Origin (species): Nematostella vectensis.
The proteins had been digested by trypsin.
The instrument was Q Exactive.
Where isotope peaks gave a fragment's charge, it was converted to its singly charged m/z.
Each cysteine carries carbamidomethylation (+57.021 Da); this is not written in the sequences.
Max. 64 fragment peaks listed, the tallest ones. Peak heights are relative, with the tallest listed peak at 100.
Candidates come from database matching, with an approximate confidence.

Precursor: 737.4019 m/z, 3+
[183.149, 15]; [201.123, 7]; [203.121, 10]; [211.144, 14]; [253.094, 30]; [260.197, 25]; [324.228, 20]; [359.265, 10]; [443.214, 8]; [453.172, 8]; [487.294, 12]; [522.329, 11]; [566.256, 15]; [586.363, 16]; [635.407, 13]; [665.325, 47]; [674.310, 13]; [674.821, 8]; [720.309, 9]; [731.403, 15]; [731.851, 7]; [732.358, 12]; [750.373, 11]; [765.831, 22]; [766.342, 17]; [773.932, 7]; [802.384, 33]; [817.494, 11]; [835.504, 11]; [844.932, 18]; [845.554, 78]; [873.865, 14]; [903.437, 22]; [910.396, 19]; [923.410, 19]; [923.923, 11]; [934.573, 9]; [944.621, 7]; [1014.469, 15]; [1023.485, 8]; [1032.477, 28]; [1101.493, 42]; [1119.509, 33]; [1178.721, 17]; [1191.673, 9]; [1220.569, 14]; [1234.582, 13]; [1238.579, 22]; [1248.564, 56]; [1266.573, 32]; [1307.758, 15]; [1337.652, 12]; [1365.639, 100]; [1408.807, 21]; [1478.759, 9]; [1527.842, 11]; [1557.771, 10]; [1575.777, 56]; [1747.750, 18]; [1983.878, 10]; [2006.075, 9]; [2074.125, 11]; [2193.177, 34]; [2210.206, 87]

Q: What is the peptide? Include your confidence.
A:
1) HDAEIVHTESFVPILYVLK, probability 0.99

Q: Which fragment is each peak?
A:
  1365.639 b12
  845.554 y7
  1248.564 b11-H2O
  1575.777 b14
  665.325 b6
  1101.493 b10-H2O
  802.384 b7
  1119.509 b10
  1266.573 b11
  253.094 b2
  1032.477 b9
  260.197 y2
  903.437 b8
  1238.579 a11
  1408.807 y12
  324.228 int. PIL
  844.932 b15++
  1178.721 y10
  586.363 int. PILYV
  183.149 int. PI-CO
  1014.469 b9-H2O
  1307.758 y11
  731.403 precursor-H2O+++
  566.256 b5
  211.144 int. PI
  635.407 y5
  732.358 b13++ 13C
  487.294 int. PILY
  1337.652 a12
  522.329 y4
  1527.842 y13-H2O
  1557.771 b14-H2O
  359.265 y3
  443.214 b8-H2O++
  453.172 b4
  731.851 b13++
  944.621 y8

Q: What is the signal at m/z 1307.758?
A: The signal at m/z 1307.758 corresponds to y11, namely the last 11 residues (ESFVPILYVLK), charge 1+.